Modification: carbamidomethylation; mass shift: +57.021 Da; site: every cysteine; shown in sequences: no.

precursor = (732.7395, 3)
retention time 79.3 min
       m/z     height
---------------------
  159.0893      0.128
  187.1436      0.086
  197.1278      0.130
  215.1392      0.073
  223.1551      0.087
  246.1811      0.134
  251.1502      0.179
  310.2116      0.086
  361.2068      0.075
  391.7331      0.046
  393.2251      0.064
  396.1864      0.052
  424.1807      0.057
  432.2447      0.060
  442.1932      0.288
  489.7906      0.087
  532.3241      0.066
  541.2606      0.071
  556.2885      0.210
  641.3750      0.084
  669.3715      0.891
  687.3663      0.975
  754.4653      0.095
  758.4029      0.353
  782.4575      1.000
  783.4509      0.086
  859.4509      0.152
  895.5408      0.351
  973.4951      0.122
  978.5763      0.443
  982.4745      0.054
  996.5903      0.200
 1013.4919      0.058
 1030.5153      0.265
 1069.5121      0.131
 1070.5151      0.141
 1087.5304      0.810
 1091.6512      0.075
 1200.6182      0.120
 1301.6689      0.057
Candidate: HLAAYLLLTLGGNTAPSAADVK, probability 99%
Formula: C99H162N26O30
Precursor error: +0.8 ppm
Share of listed intensity explained: 92%
Protein's organism: Sordaria macrospora
Measured neutral mass: 2195.197 Da
Identified fragments: 782.4575 [b7] | 687.3663 [y7] | 669.3715 [b6] | 1087.5304 [y12] | 978.5763 [b9-H2O] | 758.4029 [y8] | 895.5408 [b8] | 442.1932 [PSAAD internal] | 1030.5153 [y11] | 556.2885 [b5] | 996.5903 [b9] | 251.1502 [b2] | 859.4509 [y9] | 1070.5151 [y12-NH3] | 246.1811 [y2] | 197.1278 [LT-H2O internal] | 973.4951 [y10] | 1200.6182 [y13] | 754.4653 [a7] | 489.7906 [b9-H2O++] | 223.1551 [a2] | 187.1436 [LT-CO internal] | 641.3750 [a6] | 361.2068 [y3] | 1091.6512 [b10-H2O] | 215.1392 [LT internal] | 541.2606 [PSAADV internal] | 393.2251 [b4] | 432.2447 [y4] | 1013.4919 [y11-NH3] | 1301.6689 [y14] | 391.7331 [b7++]

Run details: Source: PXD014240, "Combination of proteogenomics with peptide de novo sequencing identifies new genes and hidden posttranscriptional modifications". The sample derives from Sordaria macrospora. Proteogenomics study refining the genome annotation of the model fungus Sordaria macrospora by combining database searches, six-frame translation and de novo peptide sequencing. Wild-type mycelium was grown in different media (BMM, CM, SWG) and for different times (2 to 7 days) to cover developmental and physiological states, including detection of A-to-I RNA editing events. Sample details: strain: R19027 (wild type); genotype: wild type; genome: PRJNA391581; material: mycelium; time: 7 days; medium: BMM liquid medium; method: trypsin digestion, pH 8. Proteolytic enzyme: trypsin.